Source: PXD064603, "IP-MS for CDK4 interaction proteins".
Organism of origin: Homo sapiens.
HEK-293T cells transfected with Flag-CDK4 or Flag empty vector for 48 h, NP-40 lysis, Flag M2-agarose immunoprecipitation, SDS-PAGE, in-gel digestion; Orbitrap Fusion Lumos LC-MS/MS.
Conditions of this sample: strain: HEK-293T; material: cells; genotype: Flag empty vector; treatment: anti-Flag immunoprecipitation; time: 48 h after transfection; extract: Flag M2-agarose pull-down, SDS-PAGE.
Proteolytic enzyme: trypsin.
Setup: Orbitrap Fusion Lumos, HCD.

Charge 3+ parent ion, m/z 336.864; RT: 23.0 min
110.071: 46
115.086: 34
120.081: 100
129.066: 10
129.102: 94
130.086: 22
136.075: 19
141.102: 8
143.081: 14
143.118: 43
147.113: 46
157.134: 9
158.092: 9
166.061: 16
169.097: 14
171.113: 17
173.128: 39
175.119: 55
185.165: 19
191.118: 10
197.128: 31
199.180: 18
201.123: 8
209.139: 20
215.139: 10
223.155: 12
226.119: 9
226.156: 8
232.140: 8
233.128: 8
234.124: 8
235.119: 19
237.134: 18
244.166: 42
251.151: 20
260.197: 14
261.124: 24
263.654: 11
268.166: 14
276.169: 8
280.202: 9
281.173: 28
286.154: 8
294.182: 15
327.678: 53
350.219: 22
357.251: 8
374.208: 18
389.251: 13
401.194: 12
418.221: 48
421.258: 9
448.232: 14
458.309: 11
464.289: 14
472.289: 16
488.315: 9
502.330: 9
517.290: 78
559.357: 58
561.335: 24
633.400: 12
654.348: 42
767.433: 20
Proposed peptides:
- AAVLHVWGR | 99%
Monoisotopic mass: 1007.5665 Da; Bond coverage: 7 of 8; Organism: Homo sapiens; Neutral mass: 1007.570 Da
Fragment assignments:
| m/z | ion |
|---|---|
| 110.071 | imm. H |
| 115.086 | a2 |
| 143.081 | b2 |
| 158.092 | y1-NH3 |
| 175.119 | y1 |
| 232.140 | y2 |
| 327.678 | y5 2+ |
| 350.219 | internal VLH |
| 401.194 | y3-NH3 |
| 418.221 | y3 |
| 421.258 | internal AVLH |
| 517.290 | y4 |
| 654.348 | y5 |
| 767.433 | y6 |